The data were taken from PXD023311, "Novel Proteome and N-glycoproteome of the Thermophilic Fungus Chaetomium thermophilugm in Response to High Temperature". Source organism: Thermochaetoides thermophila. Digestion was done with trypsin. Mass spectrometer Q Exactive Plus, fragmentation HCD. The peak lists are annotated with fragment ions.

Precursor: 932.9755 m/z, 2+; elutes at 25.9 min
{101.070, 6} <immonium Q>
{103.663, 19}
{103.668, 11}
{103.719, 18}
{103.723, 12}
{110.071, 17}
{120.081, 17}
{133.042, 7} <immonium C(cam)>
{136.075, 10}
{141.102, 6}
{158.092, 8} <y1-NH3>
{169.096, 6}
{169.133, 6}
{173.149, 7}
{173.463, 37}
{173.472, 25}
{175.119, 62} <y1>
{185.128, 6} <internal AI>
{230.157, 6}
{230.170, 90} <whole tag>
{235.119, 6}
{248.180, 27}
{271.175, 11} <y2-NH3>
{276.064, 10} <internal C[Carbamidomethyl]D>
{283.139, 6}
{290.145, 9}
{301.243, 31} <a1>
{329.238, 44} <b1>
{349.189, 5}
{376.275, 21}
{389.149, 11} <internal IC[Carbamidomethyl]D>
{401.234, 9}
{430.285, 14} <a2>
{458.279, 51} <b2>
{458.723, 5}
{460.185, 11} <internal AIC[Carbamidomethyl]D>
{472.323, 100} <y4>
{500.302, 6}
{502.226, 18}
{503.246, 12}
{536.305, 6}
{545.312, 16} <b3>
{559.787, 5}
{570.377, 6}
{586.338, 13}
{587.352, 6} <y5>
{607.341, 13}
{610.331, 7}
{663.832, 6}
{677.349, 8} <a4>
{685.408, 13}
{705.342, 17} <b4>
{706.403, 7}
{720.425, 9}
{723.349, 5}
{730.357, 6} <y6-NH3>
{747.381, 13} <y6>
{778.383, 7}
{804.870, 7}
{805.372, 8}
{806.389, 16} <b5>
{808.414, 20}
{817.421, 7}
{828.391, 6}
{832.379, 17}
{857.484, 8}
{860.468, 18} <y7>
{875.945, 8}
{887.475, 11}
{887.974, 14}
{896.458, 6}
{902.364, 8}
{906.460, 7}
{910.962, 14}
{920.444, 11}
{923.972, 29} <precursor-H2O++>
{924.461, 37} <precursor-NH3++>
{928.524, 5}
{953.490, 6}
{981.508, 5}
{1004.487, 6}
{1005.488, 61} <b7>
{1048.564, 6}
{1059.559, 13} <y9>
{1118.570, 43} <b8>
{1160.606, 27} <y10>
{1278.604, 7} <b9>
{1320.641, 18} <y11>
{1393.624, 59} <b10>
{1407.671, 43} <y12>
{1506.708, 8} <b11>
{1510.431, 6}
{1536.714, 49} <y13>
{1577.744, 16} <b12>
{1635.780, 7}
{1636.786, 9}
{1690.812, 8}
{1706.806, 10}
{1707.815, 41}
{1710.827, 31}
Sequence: [TMT6plex]-VESC[Carbamidomethyl]TQAIC[Carbamidomethyl]DLALR
Conf.: 99%
Error: -1.1 ppm
Bond coverage: 12 of 13
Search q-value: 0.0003
Source protein: Proteasome alpha-type subunits domain-containing protein (CTHT_0029600, G0S8E5)
Taxon: Chaetomium thermophilum
Precursor neutral mass: 1863.936 Da
Stretches of unproven order: Q6-A7